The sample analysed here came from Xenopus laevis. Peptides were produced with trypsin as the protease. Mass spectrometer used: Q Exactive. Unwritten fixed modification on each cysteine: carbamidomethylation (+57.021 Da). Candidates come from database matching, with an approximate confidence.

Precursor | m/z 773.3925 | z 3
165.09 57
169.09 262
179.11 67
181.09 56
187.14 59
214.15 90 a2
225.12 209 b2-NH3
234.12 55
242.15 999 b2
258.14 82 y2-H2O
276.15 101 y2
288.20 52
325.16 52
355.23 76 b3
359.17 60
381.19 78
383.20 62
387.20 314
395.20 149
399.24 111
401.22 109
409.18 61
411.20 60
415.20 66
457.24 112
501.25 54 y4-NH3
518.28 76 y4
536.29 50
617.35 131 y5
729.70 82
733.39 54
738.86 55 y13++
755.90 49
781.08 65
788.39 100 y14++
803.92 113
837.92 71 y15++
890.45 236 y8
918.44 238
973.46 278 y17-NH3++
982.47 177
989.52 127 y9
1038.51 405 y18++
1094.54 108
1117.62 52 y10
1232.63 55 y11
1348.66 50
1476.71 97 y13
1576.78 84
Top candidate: LQIQCVVEDDKVGTDVLEEK at M+1
ID confidence: 99%
Other contenders: none found
Formula: C98H165N25O37S; Intensity explained: 53%; Bonds covered: 12 of 19; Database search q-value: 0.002; Order not fixed by the main ion series: L1-Q2, Q4-C5, E8-D9, G13-D15, L17-E18, E19-K20